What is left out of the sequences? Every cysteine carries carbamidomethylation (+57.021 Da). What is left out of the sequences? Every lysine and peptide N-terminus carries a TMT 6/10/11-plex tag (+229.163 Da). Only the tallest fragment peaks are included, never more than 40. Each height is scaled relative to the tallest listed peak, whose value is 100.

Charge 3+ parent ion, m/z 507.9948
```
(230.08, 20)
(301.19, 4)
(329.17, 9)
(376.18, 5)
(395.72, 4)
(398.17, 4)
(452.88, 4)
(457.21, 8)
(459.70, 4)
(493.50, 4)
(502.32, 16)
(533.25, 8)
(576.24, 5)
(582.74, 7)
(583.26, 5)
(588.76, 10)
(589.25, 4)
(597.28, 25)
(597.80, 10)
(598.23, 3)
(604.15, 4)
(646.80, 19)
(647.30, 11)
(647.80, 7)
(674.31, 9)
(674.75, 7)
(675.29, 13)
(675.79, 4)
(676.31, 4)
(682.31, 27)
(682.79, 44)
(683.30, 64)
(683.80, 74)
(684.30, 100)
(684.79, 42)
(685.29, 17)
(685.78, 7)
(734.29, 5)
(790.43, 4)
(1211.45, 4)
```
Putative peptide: VQFQGKK - 90%
Mods: only the fixed ones
Theoretical neutral mass: 1520.9647 Da
Backbone bonds with an ion: 5 of 6
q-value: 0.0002
Order not shown by the fragments: G5-K6
What each peak is: 597.28: y6++ | 502.32: precursor-H2O+++ | 329.17: b1+ | 533.25: y5++ | 457.21: b2+ | 576.24: a3+ | 376.18: y1+ | 301.19: a1+ | 790.43: y3+ | 459.70: y4++

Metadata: The study's record names Homo sapiens and Bos taurus. Sample conditions: strain: MM.1S; material: cells. The peptides come from proteins digested with trypsin. Spectra were recorded on Orbitrap Fusion Lumos using CID fragmentation. Low-resolution MS/MS; allow 0.5 m/z on fragment masses.